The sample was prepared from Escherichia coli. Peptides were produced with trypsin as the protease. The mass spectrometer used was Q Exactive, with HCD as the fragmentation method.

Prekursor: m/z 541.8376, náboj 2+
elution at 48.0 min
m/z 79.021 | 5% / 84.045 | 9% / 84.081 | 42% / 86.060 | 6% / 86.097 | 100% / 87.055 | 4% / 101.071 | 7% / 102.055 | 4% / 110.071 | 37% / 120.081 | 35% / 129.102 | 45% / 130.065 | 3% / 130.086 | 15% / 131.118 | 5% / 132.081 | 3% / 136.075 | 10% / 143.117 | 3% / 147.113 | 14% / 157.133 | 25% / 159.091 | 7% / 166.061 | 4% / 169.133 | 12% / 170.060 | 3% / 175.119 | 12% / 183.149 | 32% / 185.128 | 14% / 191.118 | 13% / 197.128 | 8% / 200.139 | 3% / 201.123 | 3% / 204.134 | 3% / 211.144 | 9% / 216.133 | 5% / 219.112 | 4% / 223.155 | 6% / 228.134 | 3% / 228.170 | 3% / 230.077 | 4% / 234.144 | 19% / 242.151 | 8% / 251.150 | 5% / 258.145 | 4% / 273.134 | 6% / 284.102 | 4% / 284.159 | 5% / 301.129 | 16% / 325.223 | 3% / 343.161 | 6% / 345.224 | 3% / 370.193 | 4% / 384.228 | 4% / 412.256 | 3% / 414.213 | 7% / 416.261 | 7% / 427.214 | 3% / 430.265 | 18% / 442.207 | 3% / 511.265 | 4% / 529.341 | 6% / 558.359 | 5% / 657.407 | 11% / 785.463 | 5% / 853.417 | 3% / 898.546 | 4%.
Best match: AILQQIAAVR (confidence 99%)
Chemical formula: C48H87N15O13
Calculated mass: 1081.6608 Da
Error: -0.1 ppm
From protein: Transcriptional repressor FrmR (frmR, Q8X5J3)
Species: Escherichia coli
Neutral mass: 1081.661 Da
Fragment ions: Q-NH3 immonium 84.045, L/I immonium 86.097, Q immonium 101.071, a2 157.133, y1 175.119, b2 185.128, int(AAV) 242.151, y3 345.224, y4 416.261, y5 529.341, y6 657.407, y7 785.463, y8 898.546